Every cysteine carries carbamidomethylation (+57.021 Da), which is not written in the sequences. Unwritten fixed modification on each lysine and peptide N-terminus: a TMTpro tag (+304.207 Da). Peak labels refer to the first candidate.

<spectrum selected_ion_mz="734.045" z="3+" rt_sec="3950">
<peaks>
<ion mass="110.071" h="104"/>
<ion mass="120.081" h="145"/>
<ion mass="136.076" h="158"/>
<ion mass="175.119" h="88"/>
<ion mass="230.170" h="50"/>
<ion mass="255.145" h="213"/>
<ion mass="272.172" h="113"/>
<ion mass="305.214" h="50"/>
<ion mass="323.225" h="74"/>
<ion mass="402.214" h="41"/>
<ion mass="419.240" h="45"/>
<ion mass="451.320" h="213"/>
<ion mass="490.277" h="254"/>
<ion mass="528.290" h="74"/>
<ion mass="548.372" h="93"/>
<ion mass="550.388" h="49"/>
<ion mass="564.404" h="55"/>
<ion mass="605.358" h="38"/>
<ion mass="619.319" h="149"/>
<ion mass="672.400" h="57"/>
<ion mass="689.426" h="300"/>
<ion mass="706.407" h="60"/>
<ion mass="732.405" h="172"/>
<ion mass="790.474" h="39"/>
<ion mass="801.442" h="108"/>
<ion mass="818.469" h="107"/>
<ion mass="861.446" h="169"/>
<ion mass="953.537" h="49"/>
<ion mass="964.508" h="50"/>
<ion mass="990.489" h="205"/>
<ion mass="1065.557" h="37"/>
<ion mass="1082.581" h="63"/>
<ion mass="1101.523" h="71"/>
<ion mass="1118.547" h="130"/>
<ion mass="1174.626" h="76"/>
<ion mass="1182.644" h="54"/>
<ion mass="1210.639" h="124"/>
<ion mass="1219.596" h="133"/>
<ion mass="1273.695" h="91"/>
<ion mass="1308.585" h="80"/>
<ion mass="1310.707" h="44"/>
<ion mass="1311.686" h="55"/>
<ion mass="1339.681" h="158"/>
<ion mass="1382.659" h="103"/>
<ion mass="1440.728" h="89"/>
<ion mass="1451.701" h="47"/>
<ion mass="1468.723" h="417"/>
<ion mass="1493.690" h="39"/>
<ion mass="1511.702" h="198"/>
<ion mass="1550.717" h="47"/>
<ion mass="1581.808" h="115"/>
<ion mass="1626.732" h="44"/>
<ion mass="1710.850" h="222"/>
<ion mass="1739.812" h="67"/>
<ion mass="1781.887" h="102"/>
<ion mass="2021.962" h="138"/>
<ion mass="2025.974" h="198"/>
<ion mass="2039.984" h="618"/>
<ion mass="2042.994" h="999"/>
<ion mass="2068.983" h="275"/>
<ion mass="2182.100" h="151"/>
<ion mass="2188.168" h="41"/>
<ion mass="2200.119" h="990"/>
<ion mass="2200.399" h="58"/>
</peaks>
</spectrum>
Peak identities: y1 +R = 175.119; y2 +P = 272.172; y3 +F = 419.240; y4 +A = 490.277; y5 +E = 619.319; y6 +I = 732.405; y7 +E = 861.446; y8 +E = 990.489; y9 +Q = 1118.547; y10 +T = 1219.596; y11 +Y = 1382.659; y12 +E = 1511.702; y13 +D = 1626.732; y14 +L = 1739.812; b3 +RLD = 689.426; b4 +E = 818.469; b6 +YT = 1082.581; b7 +Q = 1210.639; b8 +E = 1339.681; b9 +E = 1468.723; b10 +I = 1581.808; b11 +E = 1710.850; b12 +A = 1781.887; y2-NH3 = 255.145; y3-NH3 = 402.214; y9-NH3 = 1101.523; y12-H2O = 1493.690; b3-NH3 = 672.400; b4-NH3 = 801.442; b5-NH3 = 964.508; b6-NH3 = 1065.557; b9-NH3 = 1451.701; a4 = 790.474; a7 = 1182.644; a8 = 1311.686; a9 = 1440.728; precursor = 2200.119; immonium F = 120.081; immonium Y = 136.076; tag ion = 305.214
ID: RLDEYTQEEIEAFPR
Estimated probability: 0.99
Also possible: n/a
Molecular formula: C91[13C]7H151N23[15N]2O32
Matched intensity: 61%
Backbone bonds with an ion: 14 of 14
Source protein: Large ribosomal subunit protein uL13m (Mrpl13, F7FDQ1)
Location: 154-168
Organism: Rattus norvegicus
Stretches of unproven order: none

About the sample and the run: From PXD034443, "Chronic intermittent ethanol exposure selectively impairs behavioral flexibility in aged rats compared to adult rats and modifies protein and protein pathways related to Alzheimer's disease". The biological material was derived from Rattus norvegicus. Sample details: material: hippocampus; time: aged (70 weeks old at start); tmt mix: ethanol gavage and water gavage rats; fraction: 12. Protease used: trypsin. Acquisition was done on Q Exactive HF.